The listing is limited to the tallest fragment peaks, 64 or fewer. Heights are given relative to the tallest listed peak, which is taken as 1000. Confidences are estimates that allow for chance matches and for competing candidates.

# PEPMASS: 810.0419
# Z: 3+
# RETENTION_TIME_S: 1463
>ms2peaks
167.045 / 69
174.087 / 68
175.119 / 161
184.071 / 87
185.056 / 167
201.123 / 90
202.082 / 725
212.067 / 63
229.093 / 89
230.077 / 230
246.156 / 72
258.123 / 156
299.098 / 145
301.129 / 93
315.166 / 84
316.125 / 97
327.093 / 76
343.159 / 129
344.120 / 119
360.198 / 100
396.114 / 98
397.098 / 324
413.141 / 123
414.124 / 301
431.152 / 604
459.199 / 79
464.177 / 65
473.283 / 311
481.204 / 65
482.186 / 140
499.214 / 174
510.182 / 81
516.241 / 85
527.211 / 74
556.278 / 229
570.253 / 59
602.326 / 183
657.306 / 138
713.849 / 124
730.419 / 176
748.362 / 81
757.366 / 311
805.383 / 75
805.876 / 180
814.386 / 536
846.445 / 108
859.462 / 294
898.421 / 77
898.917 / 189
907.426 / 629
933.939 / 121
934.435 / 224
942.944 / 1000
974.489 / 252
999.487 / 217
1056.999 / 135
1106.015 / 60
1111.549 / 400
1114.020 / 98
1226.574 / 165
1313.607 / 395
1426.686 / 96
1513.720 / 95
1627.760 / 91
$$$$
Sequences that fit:
1) SNNDIAWNSLSDHDEKELNAR (99%)
Mods: none
Molecular formula: C100H154N32O39
Share of listed intensity explained: 88%
From protein: Peptidase B (Aminopeptidase B) (pepB, B6EGY2)
Taxon: Aliivibrio salmonicida
Neutral mass: 2427.104 Da
Stretches of unproven order: S1-N2
Fragment ions: 174.087 -> a2, 175.119 -> y1, 184.071 -> b2-H2O, 185.056 -> b2-NH3, 201.123 -> int. SL, 202.082 -> b2, 229.093 -> int. NN, 230.077 -> int. ND, 246.156 -> y2, 258.123 -> int. AW, 299.098 -> b3-NH3, 301.129 -> int. WN, 315.166 -> int. NSL, 316.125 -> b3, 343.159 -> int. NDI, 344.120 -> int. NND, 360.198 -> y3, 413.141 -> b4-H2O, 414.124 -> b4-NH3, 431.152 -> b4, 459.199 -> int. AWNS, 473.283 -> y4, 527.211 -> b5-NH3, 556.278 -> y9²⁺, 602.326 -> y5, 657.306 -> y11²⁺, 713.849 -> y12²⁺, 730.419 -> y6, 748.362 -> y13-H2O²⁺, 757.366 -> y13²⁺, 805.383 -> y14-H2O²⁺, 805.876 -> y14-NH3²⁺, 814.386 -> y14²⁺, 859.462 -> y7, 898.421 -> y15-H2O²⁺, 898.917 -> y15-NH3²⁺, 907.426 -> y15²⁺, 933.939 -> y16-H2O²⁺, 934.435 -> y16-NH3²⁺, 942.944 -> y16²⁺, 974.489 -> y8, 999.487 -> y17²⁺, 1056.999 -> y18²⁺, 1111.549 -> y9, 1114.020 -> y19²⁺, 1226.574 -> y10, 1313.607 -> y11, 1426.686 -> y12, 1513.720 -> y13, 1627.760 -> y14

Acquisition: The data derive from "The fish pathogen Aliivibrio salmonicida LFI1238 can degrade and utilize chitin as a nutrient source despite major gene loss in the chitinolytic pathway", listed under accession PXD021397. The origin of the sample is Aliivibrio salmonicida LFI1238. Protease for the digest: trypsin. Acquisition: HCD on Q Exactive.